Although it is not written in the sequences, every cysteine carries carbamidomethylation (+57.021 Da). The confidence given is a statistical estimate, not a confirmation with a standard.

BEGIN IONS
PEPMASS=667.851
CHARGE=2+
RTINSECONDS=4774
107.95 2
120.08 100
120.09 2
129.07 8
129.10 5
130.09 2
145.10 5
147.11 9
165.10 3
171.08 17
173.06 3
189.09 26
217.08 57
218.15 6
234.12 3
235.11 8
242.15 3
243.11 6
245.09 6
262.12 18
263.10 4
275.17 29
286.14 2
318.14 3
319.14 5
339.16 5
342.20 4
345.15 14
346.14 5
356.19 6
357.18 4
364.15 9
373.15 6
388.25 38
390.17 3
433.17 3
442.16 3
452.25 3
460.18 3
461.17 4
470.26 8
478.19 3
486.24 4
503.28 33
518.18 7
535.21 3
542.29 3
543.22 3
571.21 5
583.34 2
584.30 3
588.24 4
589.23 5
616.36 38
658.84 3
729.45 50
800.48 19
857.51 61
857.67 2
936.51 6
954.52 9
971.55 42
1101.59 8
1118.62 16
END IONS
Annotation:
  120.08 imm F
  129.07 internal GA
  129.10 y1-H2O
  130.09 y1-NH3
  147.11 y1
  189.09 a2
  217.08 b2
  218.15 y2
  234.12 internal FN-CO
  235.11 internal DF-CO
  242.15 internal GAL
  243.11 internal NGA
  262.12 internal FN
  263.10 internal DF
  275.17 y3
  286.14 internal DIG
  319.14 internal FNG
  342.20 internal LID
  346.14 b3-H2O
  356.19 internal NGAL
  357.18 internal DIGA
  364.15 b3
  388.25 y4
  390.17 internal FNGA
  460.18 b4-H2O
  461.17 b4-NH3
  478.19 b4
  503.28 y5
  518.18 b5-NH3
  535.21 b5
  588.24 b6-H2O
  589.23 b6-NH3
  616.36 y6
  658.84 precursor-H2O^2
  729.45 y7
  800.48 y8
  857.51 y9
  954.52 y10-NH3
  971.55 y10
  1101.59 y11-NH3
  1118.62 y11
Best match: TDFNGALIDIGAK (confident, 99%)
Modified residues: none
Molecular formula: C59H95N15O20
Monoisotopic mass: 1333.6878 Da
Intensity explained: 86%
Bonds covered: 11 of 12
Observed mass: 1333.687 Da
Residues the ladder does not order: T1-D2

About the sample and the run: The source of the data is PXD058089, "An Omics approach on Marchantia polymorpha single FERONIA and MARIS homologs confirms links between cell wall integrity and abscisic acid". The sample originates from Marchantia polymorpha. Conditions of this sample: run type: fraction series; material: thallus with rhizoids; pooled conditions: Tak-1, Tak-2, Mpfer-1, Mpmri-1; extract: strong cation exchange fractionation; fraction: SCX fraction 5. The proteins had been digested by trypsin. Acquired on Q Exactive Plus with HCD.